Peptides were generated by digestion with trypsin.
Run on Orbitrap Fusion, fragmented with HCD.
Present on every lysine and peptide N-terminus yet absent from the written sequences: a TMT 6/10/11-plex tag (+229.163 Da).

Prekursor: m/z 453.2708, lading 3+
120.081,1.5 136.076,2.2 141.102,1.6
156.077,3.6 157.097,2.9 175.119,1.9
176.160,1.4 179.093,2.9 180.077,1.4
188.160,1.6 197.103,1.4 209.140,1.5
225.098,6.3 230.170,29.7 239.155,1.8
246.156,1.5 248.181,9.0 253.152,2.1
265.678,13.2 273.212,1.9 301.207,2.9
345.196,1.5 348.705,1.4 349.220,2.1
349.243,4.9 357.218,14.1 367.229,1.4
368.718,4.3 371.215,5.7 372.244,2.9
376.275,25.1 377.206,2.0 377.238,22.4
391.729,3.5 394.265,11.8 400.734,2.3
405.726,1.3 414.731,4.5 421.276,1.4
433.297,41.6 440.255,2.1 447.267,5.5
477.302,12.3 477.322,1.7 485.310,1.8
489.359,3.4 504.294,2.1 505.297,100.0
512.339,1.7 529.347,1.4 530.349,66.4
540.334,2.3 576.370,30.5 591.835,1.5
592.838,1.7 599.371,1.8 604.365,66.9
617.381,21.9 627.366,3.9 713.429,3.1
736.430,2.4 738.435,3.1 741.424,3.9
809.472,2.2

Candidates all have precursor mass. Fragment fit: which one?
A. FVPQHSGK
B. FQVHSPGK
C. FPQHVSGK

B fits best. Series b and y, matched ions: 3 for A, 11 for B and 3 for C.

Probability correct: 0.99
Annotation:
120.08,imm. F
197.10,int HS-CO
225.10,int HS
230.17,intact tag
265.68,y3++
349.24,a1+
368.72,y5-H2O++
371.22,b4++
376.28,y1+
377.24,b1+
405.73,b5-H2O++
414.73,b5++
433.30,y2+
447.27,precursor-H2O+++
477.30,a2+
505.30,b2+
512.34,y3-H2O+
530.35,y3+
576.37,a3+
599.37,y4-H2O+
604.37,b3+
617.38,y4+
713.43,a4+
736.43,y5-H2O+
741.42,b4+